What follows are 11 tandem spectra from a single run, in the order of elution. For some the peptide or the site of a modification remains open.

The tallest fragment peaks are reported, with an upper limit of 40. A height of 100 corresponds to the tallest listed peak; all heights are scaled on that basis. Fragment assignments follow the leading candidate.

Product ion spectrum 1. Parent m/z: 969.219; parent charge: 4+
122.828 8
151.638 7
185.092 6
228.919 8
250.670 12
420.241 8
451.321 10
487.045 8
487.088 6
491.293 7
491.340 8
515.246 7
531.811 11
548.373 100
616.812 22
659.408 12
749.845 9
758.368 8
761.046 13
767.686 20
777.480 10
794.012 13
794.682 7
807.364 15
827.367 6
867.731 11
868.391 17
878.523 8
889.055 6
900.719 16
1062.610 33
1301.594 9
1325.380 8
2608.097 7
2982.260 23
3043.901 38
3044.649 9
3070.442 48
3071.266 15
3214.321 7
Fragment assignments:
- 451.321: y1 +K(+304.21)
- 548.373: y2 +P
- 777.480: y4 +TQ
- 878.523: y5 +T
- 1062.610: y7 +PS
- 531.811: y7^2
- 420.241: b1 +(+304.21)-D
- 749.845: b11^2
- 807.364: b12^2 +N(+0.98)
- 659.408: y3-NH3
- 616.812: b9-H3PO4^2
- 758.368: b12-H3PO4^2
- 827.367: b13-NH3^2
- 185.092: SP internal
- 515.246: PSTTQ internal
Rank 1: (+304.21)-DSPSTSRQS(+79.97)PAN(+0.98)GHSSTNNSVSDLPSTTQPK(+304.21)
Certainty: fairly confident, 90%
Also possible: none found
PTMs: a TMTpro tag on the N-terminus, phosphorylation on S9, deamidation on N12 and a TMTpro tag on K31
Measured neutral mass: 3872.847 Da
Residues whose order the peaks leave open: S2-A11, G13-L24, P25-S26, T28-Q29

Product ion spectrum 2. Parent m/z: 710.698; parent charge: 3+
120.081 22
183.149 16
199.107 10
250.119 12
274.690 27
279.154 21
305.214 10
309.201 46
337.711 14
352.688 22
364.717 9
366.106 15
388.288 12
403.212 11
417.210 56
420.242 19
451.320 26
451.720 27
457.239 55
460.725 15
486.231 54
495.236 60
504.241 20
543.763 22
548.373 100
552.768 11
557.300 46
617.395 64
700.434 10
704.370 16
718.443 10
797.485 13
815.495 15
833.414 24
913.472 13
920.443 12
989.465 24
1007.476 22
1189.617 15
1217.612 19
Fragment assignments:
- 451.320: y1 +K(+304.21)
- 548.373: y2 +P
- 274.690: y2^2
- 913.472: y5 +PTS(+79.97)
- 457.239: y5^2
- 420.242: b1 +(+304.21)-N(+0.98)
- 557.300: b2 +H
- 279.154: b2^2
- 704.370: b3 +F
- 352.688: b3^2
- 833.414: b4 +E
- 417.210: b4^2
- 920.443: b5 +S
- 460.725: b5^2
- 1007.476: b6 +S
- 504.241: b6^2
- 552.768: b7^2 +P
- 1217.612: b8 +L
- 617.395: y3-H3PO4
- 309.201: y3-H3PO4^2
- 718.443: y4-H3PO4
- 815.495: y5-H3PO4
- 451.720: b5-H2O^2
- 989.465: b6-H2O
- 495.236: b6-H2O^2
- 543.763: b7-H2O^2
- 1189.617: a8
- 199.107: PT internal
- 366.106: PTS(+79.97) internal
- 120.081: imm F
- 305.214: tag ion
Rank 1: (+304.21)-N(+0.98)HFESSPLPTS(+79.97)PK(+304.21)
Certainty: leaning, 65%
Also possible: anything else (doubtful, 35%)
Measured neutral mass: 2129.072 Da

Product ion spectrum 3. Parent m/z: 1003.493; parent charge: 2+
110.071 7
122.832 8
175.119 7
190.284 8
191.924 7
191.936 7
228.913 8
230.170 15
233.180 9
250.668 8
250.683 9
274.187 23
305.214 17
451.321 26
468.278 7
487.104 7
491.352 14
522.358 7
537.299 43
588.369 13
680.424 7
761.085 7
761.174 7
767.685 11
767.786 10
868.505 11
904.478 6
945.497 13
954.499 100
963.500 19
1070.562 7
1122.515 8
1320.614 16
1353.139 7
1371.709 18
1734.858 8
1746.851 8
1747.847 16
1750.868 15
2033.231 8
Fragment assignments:
- 451.321: y1 +K(+304.21)
- 522.358: y2 +A
- 680.424: y4 +SA
- 868.505: y6 +ST
- 1070.562: y8 +SD
- 1371.709: y11 +PGF
- 468.278: b1 +(+304.21)-Y
- 537.299: b2-H3PO4
- 954.499: precursor-H3PO4^2
- 305.214: tag ion
Rank 1: (+304.21)-YS(+79.97)PGFSDSTSAAK(+304.21)
Certainty: confident, 99%
Also possible: none found
PTMs: a TMTpro tag on the N-terminus, phosphorylation on S2 and a TMTpro tag on K13
Measured neutral mass: 2004.971 Da
Cleavage: one end was not made by the enzyme
Residues whose order the peaks leave open: P3-F5, S6-D7, S8-T9, S10-A11

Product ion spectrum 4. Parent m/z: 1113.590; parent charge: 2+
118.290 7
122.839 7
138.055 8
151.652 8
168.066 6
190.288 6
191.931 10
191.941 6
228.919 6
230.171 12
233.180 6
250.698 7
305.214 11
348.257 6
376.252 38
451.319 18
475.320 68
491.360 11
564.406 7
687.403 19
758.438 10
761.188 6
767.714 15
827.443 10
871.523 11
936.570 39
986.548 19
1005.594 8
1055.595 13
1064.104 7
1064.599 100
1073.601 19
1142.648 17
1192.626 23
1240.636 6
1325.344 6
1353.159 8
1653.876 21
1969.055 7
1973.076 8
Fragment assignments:
- 451.319: y1 +K(+304.21)
- 564.406: y2 +L
- 936.570: y6
- 1240.636: y8 +HS(+79.97)
- 376.252: b1 +(+304.21)-A
- 475.320: b2 +V
- 687.403: b4 +PD
- 758.438: b5 +A
- 871.523: b6 +L
- 986.548: b7 +D
- 1005.594: y7-H3PO4
- 1142.648: y8-H3PO4
- 1653.876: y13-H3PO4
- 827.443: y13-H3PO4^2
- 1192.626: b9-H3PO4
- 348.257: a1
- 1064.599: precursor-H3PO4^2
- 305.214: tag ion
Rank 1: (+304.21)-AVPDALDHS(+79.97)PSSTLK(+304.21)
Certainty: confident, 99%
Also possible: none found
PTMs: a TMTpro tag on the N-terminus, phosphorylation on S9 and a TMTpro tag on K15
Measured neutral mass: 2225.165 Da
Cleavage: one end was not made by the enzyme
Residues whose order the peaks leave open: P3-D4, H8-S9, P10-T13

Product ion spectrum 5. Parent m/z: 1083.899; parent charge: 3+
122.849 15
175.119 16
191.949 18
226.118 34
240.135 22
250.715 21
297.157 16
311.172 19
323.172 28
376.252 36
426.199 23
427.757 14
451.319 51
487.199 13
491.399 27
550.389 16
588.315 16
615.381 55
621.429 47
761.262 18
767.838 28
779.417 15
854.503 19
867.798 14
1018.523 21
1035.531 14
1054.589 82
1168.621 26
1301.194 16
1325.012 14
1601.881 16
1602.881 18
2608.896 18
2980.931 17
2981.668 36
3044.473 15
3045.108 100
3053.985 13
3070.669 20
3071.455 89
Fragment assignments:
- 451.319: y1 +K(+304.21)
- 550.389: y2 +V
- 621.429: y3 +A
- 376.252: b1 +(+304.21)-A
- 615.381: b4 +PAA
- 854.503: b7 +PAA
- 1054.589: b9 +AE
- 1601.881: y14-H3PO4
- 240.135: PAA internal
- 297.157: PQA internal
- 311.172: AAPA internal
- 426.199: AEPQ internal
- 1602.881: y14-H3PO4 isotope
Rank 1: (+304.21)-APAAPAAAEPQAEAPAAAASSEQS(+79.97)VAVK(+304.21)
Certainty: tentative, 50%
Also possible: (+304.21)-APAAPAAAEPQAEAPAAAASS(+79.97)EQSVAVK(+304.21) (doubtful, 20%); (+304.21)-APAAPAAAEPQAEAPAAAAS(+79.97)SEQSVAVK(+304.21) (doubtful, 20%)
Measured neutral mass: 3248.675 Da

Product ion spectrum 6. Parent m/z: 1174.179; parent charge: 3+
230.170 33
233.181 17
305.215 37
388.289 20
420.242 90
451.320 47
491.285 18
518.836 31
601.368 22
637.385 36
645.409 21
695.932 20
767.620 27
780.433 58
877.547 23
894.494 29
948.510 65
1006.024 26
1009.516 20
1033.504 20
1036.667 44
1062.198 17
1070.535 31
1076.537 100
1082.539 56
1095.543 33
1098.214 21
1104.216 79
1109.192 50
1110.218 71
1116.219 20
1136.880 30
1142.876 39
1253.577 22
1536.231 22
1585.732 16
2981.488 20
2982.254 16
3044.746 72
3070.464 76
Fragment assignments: no ion series assigned
Rank 1: no peptide assigned
Measured neutral mass: 3519.515 Da

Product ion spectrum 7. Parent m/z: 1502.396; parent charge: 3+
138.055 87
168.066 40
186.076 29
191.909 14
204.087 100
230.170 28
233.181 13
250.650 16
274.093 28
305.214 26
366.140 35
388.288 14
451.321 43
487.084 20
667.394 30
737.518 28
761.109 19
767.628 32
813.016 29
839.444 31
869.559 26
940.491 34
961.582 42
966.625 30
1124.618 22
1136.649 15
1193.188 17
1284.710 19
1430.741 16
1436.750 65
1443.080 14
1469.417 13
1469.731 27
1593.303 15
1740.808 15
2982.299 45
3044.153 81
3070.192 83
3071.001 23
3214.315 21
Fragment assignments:
- 451.321: y1 +K(+304.21)
- 667.394: y3 +TD
- 839.444: y5 +GD
- 940.491: y6 +T
- 1124.618: y8 +AI
- 1740.808: y14
- 737.518: b1 +(+304.21)-K(+304.21)
- 966.625: b4 +ASA
- 813.016: b7^2 +PEK(+304.21)
- 869.559: b8^2 +L
- 961.582: b10-H3PO4^2
- 1469.417: precursor-H3PO4^3
- 305.214: tag ion
Rank 1: (+304.21)-K(+304.21)ASAPEK(+304.21)LS(+79.97)DGEYIS(+79.97)DGEEGEDAITGDTDK(+304.21) via the M+1 peak
Certainty: leaning, 70%
Also possible: (+304.21)-K(+304.21)ASAPEK(+304.21)LS(+79.97)DGEY(+79.97)ISDGEEGEDAITGDTDK(+304.21) via the M+1 peak (doubtful, 15%)
Measured neutral mass: 4504.166 Da (M+1 peak)

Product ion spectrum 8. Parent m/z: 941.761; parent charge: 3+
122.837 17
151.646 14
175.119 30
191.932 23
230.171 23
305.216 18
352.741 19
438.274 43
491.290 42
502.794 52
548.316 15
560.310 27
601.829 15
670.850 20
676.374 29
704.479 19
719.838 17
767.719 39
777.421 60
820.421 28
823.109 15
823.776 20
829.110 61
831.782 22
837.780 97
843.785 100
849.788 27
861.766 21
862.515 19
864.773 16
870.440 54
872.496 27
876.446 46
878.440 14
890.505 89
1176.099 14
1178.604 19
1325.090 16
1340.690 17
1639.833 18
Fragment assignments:
- 175.119: y1 +R
- 704.479: y3 +PK(+304.21)
- 352.741: y3^2
- 438.274: y5^2 +GN
- 502.794: y6^2 +E
- 560.310: y7^2 +D
- 491.290: b1 +(+304.21)-W
- 548.316: b2 +G
- 676.374: b3 +Q
- 777.421: b4 +T
- 890.505: b5 +L
- 1325.090: b17^2
- 601.829: y8-H3PO4^2
- 872.496: b5-H2O
- 862.515: a5
- 305.216: tag ion
Rank 1: (+304.21)-WGQTLPTTS(+79.97)S(+79.97)T(+79.97)DEGNPK(+304.21)R
Certainty: doubtful, 25%
Also possible: (+304.21)-WGQTLPTT(+79.97)SS(+79.97)T(+79.97)DEGNPK(+304.21)R (doubtful, 15%); (+304.21)-WGQTLPT(+79.97)TSS(+79.97)T(+79.97)DEGNPK(+304.21)R (doubtful, 15%); (+304.21)-WGQTLPTT(+79.97)S(+79.97)ST(+79.97)DEGNPK(+304.21)R (doubtful, 10%); anything else (doubtful, 35%)
Measured neutral mass: 2822.261 Da

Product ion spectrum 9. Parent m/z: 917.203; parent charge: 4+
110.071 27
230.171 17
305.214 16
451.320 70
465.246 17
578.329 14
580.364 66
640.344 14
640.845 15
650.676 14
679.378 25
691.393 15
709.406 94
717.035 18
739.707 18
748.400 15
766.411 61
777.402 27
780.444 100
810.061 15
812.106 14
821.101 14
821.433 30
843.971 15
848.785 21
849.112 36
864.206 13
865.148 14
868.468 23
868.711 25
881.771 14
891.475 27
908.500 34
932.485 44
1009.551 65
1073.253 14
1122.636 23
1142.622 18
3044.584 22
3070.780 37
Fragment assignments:
- 451.320: y1 +K(+304.21)
- 580.364: y2 +E
- 709.406: y3 +E
- 780.444: y4 +A
- 908.500: y5 +Q
- 1009.551: y6 +T
- 1122.636: y7 +I
- 465.246: b1 +(+304.21)-C(+57.02)
- 578.329: b2 +L
- 679.378: b3 +T
- 766.411: b4 +S
- 691.393: y3-H2O
- 891.475: y5-NH3
- 748.400: b4-H2O
- 932.485: b6-H3PO4
- 1142.622: b8-H3PO4
- 640.344: b9-H3PO4^2
- 110.071: imm H
- 305.214: tag ion
- 640.845: b9-H3PO4^2 isotope
Rank 1: (+304.21)-C(+57.02)LTSPS(+79.97)PIHSAK(+304.21)S(+79.97)ES(+79.97)IITQAEEK(+304.21)
Certainty: tentative, 40%
Also possible: (+304.21)-C(+57.02)LTSPS(+79.97)PIHS(+79.97)AK(+304.21)S(+79.97)ESIITQAEEK(+304.21) (doubtful, 30%); (+304.21)-C(+57.02)LTSPS(+79.97)PIHS(+79.97)AK(+304.21)SES(+79.97)IITQAEEK(+304.21) (doubtful, 30%)
Measured neutral mass: 3664.783 Da

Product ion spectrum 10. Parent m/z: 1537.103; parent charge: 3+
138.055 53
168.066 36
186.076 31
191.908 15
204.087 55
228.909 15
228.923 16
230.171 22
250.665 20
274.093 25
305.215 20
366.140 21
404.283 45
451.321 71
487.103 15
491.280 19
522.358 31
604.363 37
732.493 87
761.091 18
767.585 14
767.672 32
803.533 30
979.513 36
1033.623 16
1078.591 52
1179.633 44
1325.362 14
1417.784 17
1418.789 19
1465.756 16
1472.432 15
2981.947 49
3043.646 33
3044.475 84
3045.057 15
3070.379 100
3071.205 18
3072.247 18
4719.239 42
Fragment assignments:
- 451.321: y1 +K(+304.21)
- 522.358: y2 +A
- 732.493: y4 +PL
- 803.533: y5 +A
- 1033.623: y7 +TE
- 1417.784: y11
- 404.283: b1 +(+304.21)-V
- 604.363: b3 +AE
- 979.513: b6 +FNN
- 1078.591: b7 +V
- 1179.633: b8 +T
- 305.215: tag ion
- 1418.789: y11 isotope
Rank 1: (+304.21)-VAEFNNVTPLS(+79.97)EEEVTSVK(+304.21)DM(+15.99)S(+79.97)PSAETEAPLAK(+304.21) via the M+1 peak
Certainty: doubtful, 30%
Also possible: (+304.21)-VAEFNNVTPLSEEEVTS(+79.97)VK(+304.21)DM(+15.99)S(+79.97)PSAETEAPLAK(+304.21) via the M+1 peak (doubtful, 25%); (+304.21)-VAEFNNVTPLSEEEVT(+79.97)SVK(+304.21)DM(+15.99)S(+79.97)PSAETEAPLAK(+304.21) via the M+1 peak (doubtful, 15%); (+304.21)-VAEFNNVTPLS(+79.97)EEEVTS(+79.97)VK(+304.21)DM(+15.99)SPSAETEAPLAK(+304.21) via the M+1 peak (doubtful, 5%); anything else (doubtful, 25%)
Measured neutral mass: 4608.287 Da (M+1 peak)

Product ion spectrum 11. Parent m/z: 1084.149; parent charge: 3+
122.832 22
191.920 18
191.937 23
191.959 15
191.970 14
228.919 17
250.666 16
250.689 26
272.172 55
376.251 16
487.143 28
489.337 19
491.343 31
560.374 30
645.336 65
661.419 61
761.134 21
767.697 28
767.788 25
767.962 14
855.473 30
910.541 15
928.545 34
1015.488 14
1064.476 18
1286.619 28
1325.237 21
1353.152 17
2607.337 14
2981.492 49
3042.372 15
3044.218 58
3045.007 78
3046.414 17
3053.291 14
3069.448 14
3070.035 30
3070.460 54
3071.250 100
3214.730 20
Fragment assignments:
- 272.172: y2 +PR
- 645.336: y5 +PFE
- 855.473: y7 +PL
- 1286.619: y11
- 376.251: b1 +(+304.21)-A
- 489.337: b2 +L
- 560.374: b3 +A
- 661.419: b4 +T
- 928.545: b7-H3PO4
Rank 1: (+304.21)-ALATPST(+79.97)PPNS(+79.97)PAQS(+79.97)PC(+57.02)SSPLPFEPR
Certainty: tentative, 55%
Also possible: (+304.21)-ALATPS(+79.97)TPPNS(+79.97)PAQS(+79.97)PC(+57.02)SSPLPFEPR (doubtful, 25%); anything else (doubtful, 20%)
Measured neutral mass: 3249.425 Da

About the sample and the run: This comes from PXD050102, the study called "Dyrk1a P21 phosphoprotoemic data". Species of origin: Mus musculus. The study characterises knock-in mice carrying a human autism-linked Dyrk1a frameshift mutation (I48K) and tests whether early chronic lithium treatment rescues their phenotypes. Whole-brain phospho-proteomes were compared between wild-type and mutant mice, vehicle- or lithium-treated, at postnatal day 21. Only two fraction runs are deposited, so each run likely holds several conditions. The enzyme used for digestion was trypsin. Mass spectrometer Orbitrap Fusion, fragmentation HCD.